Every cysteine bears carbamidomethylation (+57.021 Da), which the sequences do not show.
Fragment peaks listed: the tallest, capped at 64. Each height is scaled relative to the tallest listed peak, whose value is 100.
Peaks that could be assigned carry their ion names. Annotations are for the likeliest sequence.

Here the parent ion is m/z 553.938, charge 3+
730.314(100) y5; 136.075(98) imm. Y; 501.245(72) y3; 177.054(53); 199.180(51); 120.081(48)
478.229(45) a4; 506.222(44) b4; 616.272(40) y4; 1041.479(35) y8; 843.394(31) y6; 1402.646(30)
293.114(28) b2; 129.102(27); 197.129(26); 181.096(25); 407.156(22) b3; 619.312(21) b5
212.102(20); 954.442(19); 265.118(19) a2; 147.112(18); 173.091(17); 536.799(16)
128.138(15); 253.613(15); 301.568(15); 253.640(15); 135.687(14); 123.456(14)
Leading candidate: YENVIPTINDYYR [firm]
Modified residues: none; Monoisotopic mass: 1658.7940 Da; Share of listed intensity explained: 56%; Backbone bonds with an ion: 8 of 12

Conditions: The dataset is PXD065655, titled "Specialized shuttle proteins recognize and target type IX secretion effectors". The sample under study is from Flavobacterium johnsoniae. Conditions of this sample: strain: CJ1827 (streptomycin-resistant derivative of ATCC 17061); material: cell lysate; medium: Casitone Yeast Extract (CYE); extract: anti-GFP co-immunoprecipitation after DSSO cross-linking. The sample was digested using trypsin. Acquisition instrument: Q Exactive Plus. Where isotope peaks gave a fragment's charge, it was converted to its singly charged m/z.